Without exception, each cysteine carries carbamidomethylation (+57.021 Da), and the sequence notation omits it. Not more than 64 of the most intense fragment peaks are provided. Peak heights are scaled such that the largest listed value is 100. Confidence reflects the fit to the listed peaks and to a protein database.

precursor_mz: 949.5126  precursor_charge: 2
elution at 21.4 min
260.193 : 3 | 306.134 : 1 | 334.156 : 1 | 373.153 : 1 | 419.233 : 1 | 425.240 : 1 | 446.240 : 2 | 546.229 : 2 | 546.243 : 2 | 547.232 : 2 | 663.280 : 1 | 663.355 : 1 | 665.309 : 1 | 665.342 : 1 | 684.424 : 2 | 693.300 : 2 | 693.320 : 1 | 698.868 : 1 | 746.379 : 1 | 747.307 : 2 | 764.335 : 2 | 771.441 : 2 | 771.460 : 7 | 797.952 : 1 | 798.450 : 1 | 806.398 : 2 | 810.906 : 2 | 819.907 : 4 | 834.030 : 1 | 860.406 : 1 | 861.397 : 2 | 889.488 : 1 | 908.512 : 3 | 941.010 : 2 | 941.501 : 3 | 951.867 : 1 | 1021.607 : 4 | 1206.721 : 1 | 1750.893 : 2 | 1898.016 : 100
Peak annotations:
260.193  y2+ +LK
684.424  y6+
771.460  y7+ +S
908.512  y8+ +H
1021.607  y9+ +I
797.952  y14++
546.229  b5+
693.300  b6+ +F
764.335  b7+ +A
819.907  b15++
446.240  y8-NH3++
747.307  b7-NH3+
860.406  b8-NH3+
810.906  b15-H2O++
941.010  p-NH3++
1898.016  p+
798.450  y14++ iso1
Best hit: MTAQNFAIIHSPIDVLK (confidence 99%)
PTMs: none; Elemental formula: C86H140N22O24S; Mass error: -1.3 ppm; Backbone bonds with an ion: 9 of 16; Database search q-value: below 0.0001; Taxon: Saccharomyces cerevisiae; Measured neutral mass: 1897.011 Da

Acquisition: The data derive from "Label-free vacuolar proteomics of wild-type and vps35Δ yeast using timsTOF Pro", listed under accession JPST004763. Species of origin: Saccharomyces cerevisiae. The sample: strain: BY4741; material: isolated vacuoles; genotype: vps35 deletion; time: stationary phase. The peptides come from proteins digested with trypsin. Mass spectrometer used: timsTOF Pro.